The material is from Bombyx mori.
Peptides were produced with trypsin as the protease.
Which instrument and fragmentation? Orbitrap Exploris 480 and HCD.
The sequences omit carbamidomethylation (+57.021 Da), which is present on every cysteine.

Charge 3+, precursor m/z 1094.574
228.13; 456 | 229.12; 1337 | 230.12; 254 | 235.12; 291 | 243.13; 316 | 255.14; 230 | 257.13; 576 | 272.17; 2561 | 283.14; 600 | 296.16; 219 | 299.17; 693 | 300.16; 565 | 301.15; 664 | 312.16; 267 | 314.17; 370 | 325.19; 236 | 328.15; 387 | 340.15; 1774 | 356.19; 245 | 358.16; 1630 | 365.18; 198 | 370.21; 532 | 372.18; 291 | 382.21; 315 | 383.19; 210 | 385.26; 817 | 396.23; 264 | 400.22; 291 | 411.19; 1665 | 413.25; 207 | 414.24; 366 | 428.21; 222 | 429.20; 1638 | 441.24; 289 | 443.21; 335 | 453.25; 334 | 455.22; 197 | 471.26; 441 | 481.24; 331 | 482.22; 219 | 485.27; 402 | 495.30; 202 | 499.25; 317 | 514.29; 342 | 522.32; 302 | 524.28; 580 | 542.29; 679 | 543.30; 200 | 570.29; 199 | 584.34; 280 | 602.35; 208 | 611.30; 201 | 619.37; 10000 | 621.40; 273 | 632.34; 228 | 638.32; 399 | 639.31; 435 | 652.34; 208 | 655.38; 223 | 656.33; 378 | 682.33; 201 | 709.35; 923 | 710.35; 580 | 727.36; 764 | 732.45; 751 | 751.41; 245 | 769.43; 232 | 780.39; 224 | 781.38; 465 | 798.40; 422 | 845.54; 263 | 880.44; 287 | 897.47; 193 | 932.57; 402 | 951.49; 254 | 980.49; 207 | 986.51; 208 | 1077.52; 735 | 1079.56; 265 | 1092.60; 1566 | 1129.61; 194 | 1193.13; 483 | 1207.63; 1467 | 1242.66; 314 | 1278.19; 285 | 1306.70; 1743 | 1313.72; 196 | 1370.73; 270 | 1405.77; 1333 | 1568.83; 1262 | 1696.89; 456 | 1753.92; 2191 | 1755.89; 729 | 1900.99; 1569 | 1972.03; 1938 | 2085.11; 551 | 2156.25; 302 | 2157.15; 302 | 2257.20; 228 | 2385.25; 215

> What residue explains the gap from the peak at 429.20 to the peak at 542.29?
The gap is 113.09, which matches leucine or isoleucine (L/I), residue mass 113.08.

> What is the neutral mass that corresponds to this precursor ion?
3280.700 Da, from (m/z − 1.00728) × 3.

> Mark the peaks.
272.17 (y2); 385.26 (y3); 522.32 (y4); 619.37 (y5); 732.45 (y6); 845.54 (y7); 932.57 (y8); 1092.60 (y9); 1207.63 (y10); 1306.70 (y11); 1405.77 (y12); 1568.83 (y13); 1696.89 (y14); 1753.92 (y15); 1900.99 (y16); 1972.03 (y17); 986.51 (y17²⁺); 2085.11 (y18); 2257.20 (y20); 2385.25 (y22); 1193.13 (y22²⁺); 1242.66 (y23²⁺); 1278.19 (y24²⁺); 1313.72 (y25²⁺); 1370.73 (y26²⁺); 229.12 (b2); 358.16 (b3); 429.20 (b4); 542.29 (b5); 656.33 (b6); 727.36 (b7); 798.40 (b8); 897.47 (b9); 255.14 (y2-NH3); 602.35 (y5-NH3); 340.15 (b3-H2O); 411.19 (b4-H2O); 524.28 (b5-H2O); 638.32 (b6-H2O); 639.31 (b6-NH3); 709.35 (b7-H2O); 710.35 (b7-NH3); 780.39 (b8-H2O); 781.38 (b8-NH3); 880.44 (b9-NH3); 514.29 (a5); 228.13 (int. LN); 230.12 (int. GAT); 235.12 (int. PH); 257.13 (int. NAA); 296.16 (int. EAL-H2O); 299.17 (int. ALN); 300.16 (int. VEA); 301.15 (int. GATA); 314.17 (int. EAL); 356.19 (int. NAAV); 370.21 (int. ALNA)

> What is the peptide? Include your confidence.
EVEALNAAVGATAIAFGQYVVDCSLIPHLPR
Reliability: 99%

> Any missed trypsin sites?
Zero.

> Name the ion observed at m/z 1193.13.
That's y22²⁺ at m/z 1193.13, in other words the last 22 residues (GATAIAFGQYVVDCSLIPHLPR), charge 2+.